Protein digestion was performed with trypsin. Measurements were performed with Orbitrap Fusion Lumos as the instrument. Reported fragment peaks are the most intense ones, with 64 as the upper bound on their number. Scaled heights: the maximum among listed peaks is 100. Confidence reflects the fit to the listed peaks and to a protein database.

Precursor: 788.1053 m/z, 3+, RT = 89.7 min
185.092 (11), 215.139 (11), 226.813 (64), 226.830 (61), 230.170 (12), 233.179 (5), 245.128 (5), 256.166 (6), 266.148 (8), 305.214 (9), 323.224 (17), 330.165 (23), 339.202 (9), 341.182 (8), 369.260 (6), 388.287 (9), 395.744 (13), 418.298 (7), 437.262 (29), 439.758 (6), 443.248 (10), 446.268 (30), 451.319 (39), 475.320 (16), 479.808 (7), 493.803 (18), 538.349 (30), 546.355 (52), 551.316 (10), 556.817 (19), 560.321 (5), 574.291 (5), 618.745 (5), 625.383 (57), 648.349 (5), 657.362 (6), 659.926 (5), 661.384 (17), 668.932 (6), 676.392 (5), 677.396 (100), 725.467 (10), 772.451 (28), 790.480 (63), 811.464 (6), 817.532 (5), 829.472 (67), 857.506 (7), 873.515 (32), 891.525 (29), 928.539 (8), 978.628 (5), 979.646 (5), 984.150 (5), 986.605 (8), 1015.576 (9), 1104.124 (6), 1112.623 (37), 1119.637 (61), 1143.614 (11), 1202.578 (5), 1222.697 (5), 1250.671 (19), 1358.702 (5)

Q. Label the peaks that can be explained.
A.
- b4, 677.40
- y5, 829.47
- b5, 790.48
- b8, 1119.64
- y3, 625.38
- b3, 546.36
- y1, 451.32
- y8, 1112.62
- b6-H2O, 873.52
- y2, 538.35
- b6, 891.53
- y4, 772.45
- TID internal, 330.17
- y8^2, 556.82
- b9, 1250.67
- b2, 475.32
- LT internal, 215.14
- PS internal, 185.09
- LTID internal, 443.25
- y7, 1015.58
- whole tag, 305.21
- PSVG internal, 341.18
- y6, 928.54
- b7-H2O, 986.61
- y5-H2O, 811.46
- y10, 1358.70

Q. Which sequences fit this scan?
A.
- [+304.2071]-GIAMLTIDMPSVGFSSK[+304.2071]	99%

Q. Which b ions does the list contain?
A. b2, b3, b4, b5, b6, b8 and b9.

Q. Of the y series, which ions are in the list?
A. y1, y2, y3, y4, y5, y6, y7, y8 and y10.